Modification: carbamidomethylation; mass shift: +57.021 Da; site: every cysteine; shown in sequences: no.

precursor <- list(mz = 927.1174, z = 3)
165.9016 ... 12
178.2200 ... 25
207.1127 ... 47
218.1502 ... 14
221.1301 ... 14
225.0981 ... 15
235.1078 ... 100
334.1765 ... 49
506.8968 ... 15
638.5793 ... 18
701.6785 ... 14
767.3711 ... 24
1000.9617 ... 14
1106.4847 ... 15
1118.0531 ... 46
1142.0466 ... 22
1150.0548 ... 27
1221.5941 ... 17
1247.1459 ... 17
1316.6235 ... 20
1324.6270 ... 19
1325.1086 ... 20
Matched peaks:
b2: 235.11
b3: 334.18
a2: 207.11
y22-CH4SO(2+): 1118.05
y22(2+): 1150.05
b13: 1324.63
y2: 218.15
Top hit: AYVFPGQGAQFTGM(ox)GKDLYENSALAK (confidence 60%)

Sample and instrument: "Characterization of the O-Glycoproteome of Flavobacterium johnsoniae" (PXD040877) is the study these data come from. The material is from Flavobacterium johnsoniae UW101. Digestion: trypsin. The peptides were measured on Orbitrap Fusion Lumos.